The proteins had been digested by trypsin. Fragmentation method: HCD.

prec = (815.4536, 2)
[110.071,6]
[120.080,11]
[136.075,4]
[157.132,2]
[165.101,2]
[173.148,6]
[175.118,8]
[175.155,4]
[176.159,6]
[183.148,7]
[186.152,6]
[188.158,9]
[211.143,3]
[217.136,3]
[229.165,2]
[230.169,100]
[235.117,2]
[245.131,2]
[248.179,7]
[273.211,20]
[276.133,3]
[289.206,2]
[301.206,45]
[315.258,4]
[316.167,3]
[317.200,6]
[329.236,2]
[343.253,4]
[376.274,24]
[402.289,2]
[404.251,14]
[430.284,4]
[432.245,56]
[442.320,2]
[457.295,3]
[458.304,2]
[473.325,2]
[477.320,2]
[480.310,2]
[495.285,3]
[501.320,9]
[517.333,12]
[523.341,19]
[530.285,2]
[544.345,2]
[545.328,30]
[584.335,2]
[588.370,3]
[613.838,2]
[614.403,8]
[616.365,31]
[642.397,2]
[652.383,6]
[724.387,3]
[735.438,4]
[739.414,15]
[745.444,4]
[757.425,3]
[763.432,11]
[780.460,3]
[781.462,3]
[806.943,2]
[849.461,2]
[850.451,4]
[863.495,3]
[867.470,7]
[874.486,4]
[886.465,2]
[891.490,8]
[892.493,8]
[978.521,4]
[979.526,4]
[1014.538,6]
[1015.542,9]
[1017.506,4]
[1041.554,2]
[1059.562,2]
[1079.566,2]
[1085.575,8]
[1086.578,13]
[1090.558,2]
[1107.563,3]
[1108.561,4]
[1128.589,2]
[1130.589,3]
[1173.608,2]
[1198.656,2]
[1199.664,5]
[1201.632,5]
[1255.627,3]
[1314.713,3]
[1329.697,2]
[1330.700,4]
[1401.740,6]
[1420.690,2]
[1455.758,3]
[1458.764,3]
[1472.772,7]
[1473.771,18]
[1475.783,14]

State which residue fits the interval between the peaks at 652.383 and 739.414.
Here the gap is 87.031, a match for serine (S) with its residue mass of 87.032.

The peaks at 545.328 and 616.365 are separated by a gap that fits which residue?
The gap amounts to 71.037; the matching residue is alanine (A) at residue mass 71.037.

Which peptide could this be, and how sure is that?
1. [TMT6plex]-AMIAFQSEFK[TMT6plex] | confident

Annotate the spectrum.
120.080 (immonium F) | 217.136 (int. MI-CO) | 230.169 (intact tag) | 245.131 (int. MI) | 273.211 (a1) | 276.133 (int. FQ) | 301.206 (b1) | 316.167 (int. MIA) | 376.274 (y1) | 404.251 (a2) | 432.245 (b2) | 517.333 (a3) | 523.341 (y2) | 545.328 (b3) | 588.370 (a4) | 616.365 (b4) | 652.383 (y3) | 735.438 (a5) | 739.414 (y4) | 763.432 (b5) | 806.943 (p-NH3(2+)) | 849.461 (y5-H2O) | 850.451 (y5-NH3) | 863.495 (a6) | 867.470 (y5) | 891.490 (b6) | 892.493 (b6 M+1) | 978.521 (b7) | 979.526 (b7 M+1) | 1014.538 (y6) | 1079.566 (a8) | 1085.575 (y7) | 1107.563 (b8) | 1198.656 (y8) | 1329.697 (y9)

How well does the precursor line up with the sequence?
The calculated m/z comes out at 815.4574, for an error of -4.6 ppm.

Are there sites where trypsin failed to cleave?
Missed cleavages: none.